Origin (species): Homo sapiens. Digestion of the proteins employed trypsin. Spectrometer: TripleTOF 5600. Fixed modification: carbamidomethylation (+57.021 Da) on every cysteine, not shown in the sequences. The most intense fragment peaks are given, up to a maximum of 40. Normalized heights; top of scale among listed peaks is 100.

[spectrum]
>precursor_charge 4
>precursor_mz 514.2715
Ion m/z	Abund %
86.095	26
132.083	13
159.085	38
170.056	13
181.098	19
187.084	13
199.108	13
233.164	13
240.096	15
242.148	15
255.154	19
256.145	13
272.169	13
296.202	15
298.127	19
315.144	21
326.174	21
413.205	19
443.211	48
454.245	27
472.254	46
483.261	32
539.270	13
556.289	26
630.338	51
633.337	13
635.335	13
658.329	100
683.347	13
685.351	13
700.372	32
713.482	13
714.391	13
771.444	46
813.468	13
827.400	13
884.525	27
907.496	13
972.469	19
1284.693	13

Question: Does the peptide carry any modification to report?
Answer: None.

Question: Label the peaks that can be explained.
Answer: y2 +PR (272.169) | y4 +EA (472.254) | y5 +W (658.329) | y6 +L (771.444) | y7 +L (884.525) | b2 +WQ (315.144) | b3 +Q (443.211) | b4 +L (556.289) | b7 +WET (972.469) | y2-NH3 (255.154) | y3-NH3 (326.174) | y4-H2O (454.245) | b2-NH3 (298.127) | b4-NH3 (539.270) | p^3+ (685.351) | int. TP-H2O (181.098) | int. TP (199.108) | int. QL (242.148) | immonium L/I (86.095)

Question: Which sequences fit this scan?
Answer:
  WQQLWETPTLLWEAPR (prob. 0.99)

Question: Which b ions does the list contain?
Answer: b2, b3, b4 and b7.

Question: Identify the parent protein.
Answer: Lipase maturation factor 2 (LMF2, Q9BU23), residues 54 to 69.

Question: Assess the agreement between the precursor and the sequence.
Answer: Against the calculated m/z of 514.2678, the error is +7.2 ppm.